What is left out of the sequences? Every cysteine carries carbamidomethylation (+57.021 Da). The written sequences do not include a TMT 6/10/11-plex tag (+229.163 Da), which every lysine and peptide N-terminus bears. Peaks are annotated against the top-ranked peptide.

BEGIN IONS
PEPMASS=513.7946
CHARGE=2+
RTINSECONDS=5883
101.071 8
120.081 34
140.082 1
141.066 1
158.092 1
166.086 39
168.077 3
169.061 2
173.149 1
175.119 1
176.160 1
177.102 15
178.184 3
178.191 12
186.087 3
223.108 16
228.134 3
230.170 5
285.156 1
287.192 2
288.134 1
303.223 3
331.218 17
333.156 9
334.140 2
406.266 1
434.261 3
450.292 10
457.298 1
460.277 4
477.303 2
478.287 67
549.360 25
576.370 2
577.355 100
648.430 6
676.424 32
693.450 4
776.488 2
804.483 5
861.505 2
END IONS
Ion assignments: y1 166.086; y2 223.108; b1 331.218; b2 478.287; b3 577.355; b4 676.424; b5 804.483; b6 861.505; y3-H2O 333.156; y3-NH3 334.140; b2-H2O 460.277; a1 303.223; a2 450.292; a3 549.360; a4 648.430; a5 776.488; QG-CO internal 158.092; QG internal 186.087; VQ internal 228.134; VQG internal 285.156; immonium Q 101.071; immonium F 120.081; tag ion 230.170
First choice: TFVVQGF
P(correct): 99%
Runners-up: n/a
Elemental formula: C47[13C]4H76N9[15N]O12
Theoretical neutral mass: 1025.5749 Da
Precursor error: -0.2 ppm
Backbone bonds with an ion: 6 of 6
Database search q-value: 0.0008

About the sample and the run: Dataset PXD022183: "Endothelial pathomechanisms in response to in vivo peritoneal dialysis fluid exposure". Derived from Homo sapiens. The peptides come from proteins digested with trypsin. For these measurements the instrument was Q Exactive and fragmentation was done by HCD.